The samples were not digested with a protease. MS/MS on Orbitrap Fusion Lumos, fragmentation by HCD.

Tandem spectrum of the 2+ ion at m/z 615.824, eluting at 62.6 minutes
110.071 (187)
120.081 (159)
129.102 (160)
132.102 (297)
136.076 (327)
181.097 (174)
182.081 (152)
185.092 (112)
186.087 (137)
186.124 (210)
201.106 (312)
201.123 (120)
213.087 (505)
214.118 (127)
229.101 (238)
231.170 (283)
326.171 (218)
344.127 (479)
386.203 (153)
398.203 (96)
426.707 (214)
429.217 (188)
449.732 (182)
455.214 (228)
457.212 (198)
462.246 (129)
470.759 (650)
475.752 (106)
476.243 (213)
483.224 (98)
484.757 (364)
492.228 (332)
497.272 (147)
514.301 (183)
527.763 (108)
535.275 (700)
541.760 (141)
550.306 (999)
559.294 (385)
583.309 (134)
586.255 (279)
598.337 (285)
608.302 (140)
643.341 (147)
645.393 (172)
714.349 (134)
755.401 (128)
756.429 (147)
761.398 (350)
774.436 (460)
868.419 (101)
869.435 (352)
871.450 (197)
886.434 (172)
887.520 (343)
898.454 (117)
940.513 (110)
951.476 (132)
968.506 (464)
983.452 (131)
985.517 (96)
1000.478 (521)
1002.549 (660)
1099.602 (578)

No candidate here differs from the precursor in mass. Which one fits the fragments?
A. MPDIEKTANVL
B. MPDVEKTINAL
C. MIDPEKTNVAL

Choose A, MPDIEKTANVL.

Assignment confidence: 99%
Peak assignments: 132.102: y1 | 231.170: y2 | 645.393: y6 | 774.436: y7 | 887.520: y8 | 1002.549: y9 | 1099.602: y10 | 550.306: y10²⁺ | 229.101: b2 | 344.127: b3 | 457.212: b4 | 586.255: b5 | 714.349: b6 | 886.434: b8 | 1000.478: b9 | 756.429: y7-H2O | 985.517: y9-NH3 | 868.419: b8-H2O | 983.452: b9-NH3 | 492.228: b9-NH3²⁺ | 541.760: b10-NH3²⁺ | 201.106: a2 | 429.217: a4 | 185.092: int(PD-CO) | 186.087: int(AN) | 186.124: int(NV-CO) | 213.087: int(PD) | 214.118: int(NV) | 326.171: int(PDI) | 386.203: int(TANV) | 455.214: int(PDIE) | 583.309: int(PDIEK)